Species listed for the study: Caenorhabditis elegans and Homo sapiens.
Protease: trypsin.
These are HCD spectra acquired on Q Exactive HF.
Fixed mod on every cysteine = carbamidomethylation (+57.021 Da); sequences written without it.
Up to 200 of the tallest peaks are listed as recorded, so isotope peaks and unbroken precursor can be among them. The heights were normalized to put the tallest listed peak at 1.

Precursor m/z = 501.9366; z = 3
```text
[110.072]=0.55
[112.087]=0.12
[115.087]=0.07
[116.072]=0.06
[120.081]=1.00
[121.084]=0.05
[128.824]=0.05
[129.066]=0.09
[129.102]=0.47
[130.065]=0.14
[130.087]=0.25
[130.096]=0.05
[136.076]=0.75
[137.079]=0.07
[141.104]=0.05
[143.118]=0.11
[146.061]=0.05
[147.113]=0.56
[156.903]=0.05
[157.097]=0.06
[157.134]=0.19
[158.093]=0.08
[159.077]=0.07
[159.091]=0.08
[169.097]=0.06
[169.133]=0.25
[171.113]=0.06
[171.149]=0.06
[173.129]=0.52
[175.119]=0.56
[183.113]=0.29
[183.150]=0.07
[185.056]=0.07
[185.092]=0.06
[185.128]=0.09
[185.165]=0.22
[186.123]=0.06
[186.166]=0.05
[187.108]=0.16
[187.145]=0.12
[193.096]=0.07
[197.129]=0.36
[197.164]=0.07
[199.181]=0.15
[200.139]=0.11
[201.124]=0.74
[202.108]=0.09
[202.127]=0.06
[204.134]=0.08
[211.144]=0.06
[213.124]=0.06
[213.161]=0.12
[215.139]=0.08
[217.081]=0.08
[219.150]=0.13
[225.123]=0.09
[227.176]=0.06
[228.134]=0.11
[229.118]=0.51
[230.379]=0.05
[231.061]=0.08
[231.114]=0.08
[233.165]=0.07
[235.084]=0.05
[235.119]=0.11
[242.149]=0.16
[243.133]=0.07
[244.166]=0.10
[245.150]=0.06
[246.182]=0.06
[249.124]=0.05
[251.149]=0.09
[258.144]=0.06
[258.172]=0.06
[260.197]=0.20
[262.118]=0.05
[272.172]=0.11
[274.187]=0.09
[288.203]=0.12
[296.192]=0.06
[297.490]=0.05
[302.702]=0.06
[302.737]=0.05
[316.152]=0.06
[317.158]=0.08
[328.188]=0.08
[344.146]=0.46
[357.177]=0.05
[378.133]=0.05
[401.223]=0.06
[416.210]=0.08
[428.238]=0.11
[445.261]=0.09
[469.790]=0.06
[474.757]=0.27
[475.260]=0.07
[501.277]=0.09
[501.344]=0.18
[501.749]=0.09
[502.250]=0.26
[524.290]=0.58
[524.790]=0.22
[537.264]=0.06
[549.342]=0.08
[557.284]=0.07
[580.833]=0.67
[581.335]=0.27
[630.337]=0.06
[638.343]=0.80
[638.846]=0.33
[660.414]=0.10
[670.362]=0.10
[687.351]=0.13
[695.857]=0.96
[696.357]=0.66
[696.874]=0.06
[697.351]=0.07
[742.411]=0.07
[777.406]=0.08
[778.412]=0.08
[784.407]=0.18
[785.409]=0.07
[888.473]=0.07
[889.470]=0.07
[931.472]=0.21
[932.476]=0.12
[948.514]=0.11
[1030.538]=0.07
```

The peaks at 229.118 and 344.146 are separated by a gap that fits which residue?
The separation is 115.028, consistent with aspartate (D) at residue mass 115.027.

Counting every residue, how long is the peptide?
12 residues long.

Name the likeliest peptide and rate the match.
IDDIVFNLENRR (confident)

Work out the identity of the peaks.
112.087,imm. R-NH3
120.081,imm. F
121.084,imm. F 13C
158.093,y1-NH3
175.119,y1
185.165,int(IV-CO)
186.166,int(IV-CO) 13C
200.139,int(NL-CO)
201.124,a2
202.127,a2 13C
213.161,int(IV)
215.139,int(LE-CO)
225.123,int(LE-H2O)
228.134,int(NL)
229.118,b2
231.061,int(DD)
243.133,int(LE)
262.118,int(FN)
316.152,a3
328.188,int(DIV)
344.146,b3
357.177,int(NLE)
401.223,y6++
428.238,y3-NH3
445.261,y3
474.757,y7++
475.260,y7++ 13C
524.290,y8++
524.790,y8++ 13C
557.284,y4-NH3
580.833,y9++
581.335,y9++ 13C
638.343,y10++
638.846,y10++ 13C
670.362,y5-NH3
687.351,y11-NH3++
695.857,y11++
696.357,y11++ 13C
784.407,y6-NH3
785.409,y6-NH3 13C
931.472,y7-NH3
932.476,y7-NH3 13C
948.514,y7
1030.538,y8-NH3

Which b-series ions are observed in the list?
b2 and b3.

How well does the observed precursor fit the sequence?
We calculate m/z 501.9353, so the error is +2.5 ppm.

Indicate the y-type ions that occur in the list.
y1, y3, y6, y7, y8, y9, y10 and y11.

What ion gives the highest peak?
The ion observed at m/z 120.081 is imm. F. It represents the immonium ion of phenylalanine.